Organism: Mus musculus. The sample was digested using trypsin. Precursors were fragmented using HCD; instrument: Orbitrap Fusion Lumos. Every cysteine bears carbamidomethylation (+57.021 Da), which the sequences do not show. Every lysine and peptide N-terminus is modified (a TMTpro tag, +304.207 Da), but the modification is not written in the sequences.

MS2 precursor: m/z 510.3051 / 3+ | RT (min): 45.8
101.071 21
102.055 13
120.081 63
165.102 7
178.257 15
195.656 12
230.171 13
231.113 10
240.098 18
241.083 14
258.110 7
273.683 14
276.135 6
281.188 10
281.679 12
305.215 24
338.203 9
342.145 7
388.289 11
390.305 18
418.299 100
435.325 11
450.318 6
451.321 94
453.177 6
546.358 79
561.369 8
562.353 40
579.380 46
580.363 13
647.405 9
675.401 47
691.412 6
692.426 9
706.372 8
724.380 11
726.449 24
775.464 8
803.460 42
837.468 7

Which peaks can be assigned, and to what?
451.321 [y1]; 579.380 [y2]; 726.449 [y3]; 418.299 [b1]; 546.358 [b2]; 675.401 [b3]; 803.460 [b4]; 561.369 [y2-H2O]; 562.353 [y2-NH3]; 281.679 [y2-NH3²⁺]; 390.305 [a1]; 647.405 [a3]; 775.464 [a4]; 240.098 [internal-QE-H2O]; 258.110 [internal-QE]; 276.135 [internal-QF]; 101.071 [imm. Q]; 102.055 [imm. E]; 120.081 [imm. F]; 305.215 [cleaved tag]

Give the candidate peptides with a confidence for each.
IQEQFQK - 99%

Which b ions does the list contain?
b1, b2, b3 and b4.